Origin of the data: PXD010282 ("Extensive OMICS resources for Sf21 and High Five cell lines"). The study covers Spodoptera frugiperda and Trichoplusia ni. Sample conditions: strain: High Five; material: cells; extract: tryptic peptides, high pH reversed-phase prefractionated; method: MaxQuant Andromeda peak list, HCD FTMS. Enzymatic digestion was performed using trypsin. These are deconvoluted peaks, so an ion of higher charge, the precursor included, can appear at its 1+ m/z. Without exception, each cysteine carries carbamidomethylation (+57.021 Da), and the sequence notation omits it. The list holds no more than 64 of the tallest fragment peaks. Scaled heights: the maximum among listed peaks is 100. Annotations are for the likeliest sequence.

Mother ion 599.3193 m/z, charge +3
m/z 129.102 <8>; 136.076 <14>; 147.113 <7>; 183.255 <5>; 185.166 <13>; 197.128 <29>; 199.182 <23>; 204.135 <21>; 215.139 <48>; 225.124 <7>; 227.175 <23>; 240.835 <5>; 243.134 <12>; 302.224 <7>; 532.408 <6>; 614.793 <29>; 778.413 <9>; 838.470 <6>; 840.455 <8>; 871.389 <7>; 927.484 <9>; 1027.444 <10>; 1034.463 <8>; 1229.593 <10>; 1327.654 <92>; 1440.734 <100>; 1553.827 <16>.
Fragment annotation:
| m/z | ion |
|---|---|
| 129.102 | y1-H2O |
| 147.113 | y1 |
| 199.182 | II-CO internal |
| 204.135 | y2 |
| 215.139 | a2 |
| 225.124 | b2-H2O |
| 227.175 | II internal |
| 243.134 | b2 |
| 614.793 | y11++ |
| 840.455 | y7 |
| 927.484 | y8 |
| 1327.654 | y12 |
| 1440.734 | y13 |
| 1553.827 | y14 |
Possible identities:
- EIILVDDASEKEHLGK (99%)
Molecular formula: C78H130N20O28
Error: -0.2 ppm
Matched intensity: 76%
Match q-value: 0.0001
Measured neutral mass: 1794.936 Da